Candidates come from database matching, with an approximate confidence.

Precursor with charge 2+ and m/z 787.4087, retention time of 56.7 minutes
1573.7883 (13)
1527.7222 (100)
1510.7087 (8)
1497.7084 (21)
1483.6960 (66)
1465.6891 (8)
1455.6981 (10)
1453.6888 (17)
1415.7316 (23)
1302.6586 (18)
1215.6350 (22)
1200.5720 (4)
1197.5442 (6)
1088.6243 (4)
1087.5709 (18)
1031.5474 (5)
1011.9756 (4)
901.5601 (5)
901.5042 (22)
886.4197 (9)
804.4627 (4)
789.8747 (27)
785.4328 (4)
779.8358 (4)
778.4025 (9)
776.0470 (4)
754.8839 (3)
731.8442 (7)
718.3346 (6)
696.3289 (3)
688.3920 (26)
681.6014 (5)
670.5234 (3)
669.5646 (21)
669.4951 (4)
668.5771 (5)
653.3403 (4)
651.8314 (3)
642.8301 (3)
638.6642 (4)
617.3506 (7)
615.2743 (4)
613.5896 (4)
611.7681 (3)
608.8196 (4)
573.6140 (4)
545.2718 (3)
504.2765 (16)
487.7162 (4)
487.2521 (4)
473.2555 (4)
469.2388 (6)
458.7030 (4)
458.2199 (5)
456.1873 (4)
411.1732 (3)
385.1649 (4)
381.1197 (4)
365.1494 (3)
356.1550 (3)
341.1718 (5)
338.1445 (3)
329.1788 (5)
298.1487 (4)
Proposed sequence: SALSGAGENVALESLR
Probability: 99%
Theoretical neutral mass: 1572.8107 Da
Share of listed intensity explained: 30%
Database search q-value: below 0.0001
Taxon: Bos taurus
Residues the ladder does not order: S1-A2, G5-A6, G7-E8, N9-V10, E13-R16
Fragment assignments:
ion	m/z
y6	688.39
y14	1415.73
y8	901.50
y12	1215.64
y10	1087.57
y13	1302.66
y4	504.28
b10	886.42
p-18^2	778.40
y5	617.35
b6-18	469.24
int. ALSG	329.18
b6	487.25
y13^2	651.83
y13-18^2	642.83

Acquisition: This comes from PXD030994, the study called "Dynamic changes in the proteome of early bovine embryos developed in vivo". Source organism: Bos taurus. The sample: strain: Holstein (donor dams); material: pooled embryos; setting: developed in vivo; time: 8-12 cell stage. Peptides were generated by digestion with trypsin. Mass spectrometer: timsTOF Pro.